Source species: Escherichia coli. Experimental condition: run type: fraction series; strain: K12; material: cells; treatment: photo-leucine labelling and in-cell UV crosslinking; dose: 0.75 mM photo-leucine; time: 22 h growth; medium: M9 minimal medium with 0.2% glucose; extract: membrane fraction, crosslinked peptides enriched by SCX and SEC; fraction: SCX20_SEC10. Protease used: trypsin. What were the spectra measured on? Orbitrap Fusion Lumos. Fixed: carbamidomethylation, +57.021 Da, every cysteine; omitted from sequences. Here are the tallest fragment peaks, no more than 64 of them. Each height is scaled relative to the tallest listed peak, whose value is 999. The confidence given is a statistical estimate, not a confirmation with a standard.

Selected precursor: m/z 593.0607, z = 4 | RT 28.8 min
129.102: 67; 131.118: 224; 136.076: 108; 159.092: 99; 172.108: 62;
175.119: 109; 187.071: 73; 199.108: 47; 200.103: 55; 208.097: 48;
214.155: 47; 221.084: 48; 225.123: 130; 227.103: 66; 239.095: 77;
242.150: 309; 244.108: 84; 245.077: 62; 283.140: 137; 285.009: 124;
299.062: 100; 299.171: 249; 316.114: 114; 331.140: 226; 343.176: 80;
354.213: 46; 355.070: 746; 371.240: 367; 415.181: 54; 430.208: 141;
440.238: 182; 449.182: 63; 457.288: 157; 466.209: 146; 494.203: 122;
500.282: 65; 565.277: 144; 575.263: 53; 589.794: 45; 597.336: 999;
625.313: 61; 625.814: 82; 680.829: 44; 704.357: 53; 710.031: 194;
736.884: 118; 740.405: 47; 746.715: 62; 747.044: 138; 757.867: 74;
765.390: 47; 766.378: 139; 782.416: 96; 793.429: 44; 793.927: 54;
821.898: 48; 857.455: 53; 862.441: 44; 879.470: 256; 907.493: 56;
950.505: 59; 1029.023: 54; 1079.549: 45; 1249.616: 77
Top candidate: LQADEVQLHQKEAPGQPEPVR (near certain)
PTMs: none
Error: +0.1 ppm
Protein: LPS-assembly protein LptD (lptD, Q8XA13)
Location: 82-102
Residues whose order the peaks leave open: L1-Q2, D4-V6, H9-K11, G15-Q16, P19-V20
Peak labels: int. QA-CO at 172.108, y1 at 175.119, int. AD at 187.071, int. PE-CO at 199.108, int. QA at 200.103, a2 at 214.155, b2-NH3 at 225.123, int. PE at 227.103, b2 at 242.150, int. DE at 245.077, int. PGQ at 283.140, y5²⁺ at 299.171, int. ADE at 316.114, y3-NH3 at 354.213, y3 at 371.240, int. ADEV at 415.181, y8²⁺ at 440.238, y4 at 500.282, y5 at 597.336, y19³⁺ at 710.031, y13²⁺ at 736.884, y7-NH3 at 765.390, b7-H2O at 766.378, y7 at 782.416, y14²⁺ at 793.429, y14²⁺ 13C at 793.927, y15²⁺ at 857.455, y8-NH3 at 862.441, y8 at 879.470, y9 at 950.505, y18²⁺ at 1029.023, y10 at 1079.549